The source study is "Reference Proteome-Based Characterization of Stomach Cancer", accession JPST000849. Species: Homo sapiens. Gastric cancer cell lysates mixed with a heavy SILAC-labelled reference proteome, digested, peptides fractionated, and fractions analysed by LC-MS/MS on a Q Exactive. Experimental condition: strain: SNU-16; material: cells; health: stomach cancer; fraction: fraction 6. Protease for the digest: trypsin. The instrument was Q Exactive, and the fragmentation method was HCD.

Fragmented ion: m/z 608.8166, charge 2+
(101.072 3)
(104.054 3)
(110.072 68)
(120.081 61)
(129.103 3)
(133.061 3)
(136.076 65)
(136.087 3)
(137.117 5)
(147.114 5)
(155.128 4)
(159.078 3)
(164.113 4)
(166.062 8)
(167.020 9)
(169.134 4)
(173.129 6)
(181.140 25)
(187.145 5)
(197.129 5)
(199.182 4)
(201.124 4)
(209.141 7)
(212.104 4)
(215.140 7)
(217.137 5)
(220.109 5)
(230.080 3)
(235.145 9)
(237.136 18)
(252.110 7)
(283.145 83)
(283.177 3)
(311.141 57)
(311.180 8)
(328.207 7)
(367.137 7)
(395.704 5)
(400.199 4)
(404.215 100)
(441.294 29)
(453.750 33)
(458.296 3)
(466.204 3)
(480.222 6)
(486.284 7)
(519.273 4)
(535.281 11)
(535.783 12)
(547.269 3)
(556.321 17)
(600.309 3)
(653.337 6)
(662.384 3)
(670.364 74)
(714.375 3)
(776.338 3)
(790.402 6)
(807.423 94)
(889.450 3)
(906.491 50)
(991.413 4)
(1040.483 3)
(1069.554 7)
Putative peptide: FYVHNDIFR[+6.0201], near certain, 99%
Precursor error: +4.5 ppm
Intensity explained: 87%
Bonds covered: 8 of 8
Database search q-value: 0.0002
Source protein: Ras GTPase-activating protein-binding protein 1 (G3BP1, Q13283)
Taxon: Homo sapiens
Fragment annotation: 181.140 [y1], 328.207 [y2], 441.294 [y3], 556.321 [y4], 670.364 [y5], 807.423 [y6], 404.215 [y6^2], 906.491 [y7], 453.750 [y7^2], 1069.554 [y8], 535.281 [y8^2], 311.141 [b2], 547.269 [b4], 776.338 [b6], 164.113 [y1-NH3], 311.180 [y2-NH3], 653.337 [y5-NH3], 790.402 [y6-NH3], 395.704 [y6-NH3^2], 283.145 [a2], 519.273 [a4], 600.309 [parent-NH3^2], 209.141 [int VH-CO], 230.080 [int ND], 237.136 [int VH], 252.110 [int HN], 367.137 [int HND], 400.199 [int YVH], 466.204 [int VHND], 480.222 [int HNDI], 110.072 [Imm-H], 120.081 [Imm-F], 136.076 [Imm-Y], 535.783 [y8^2+i]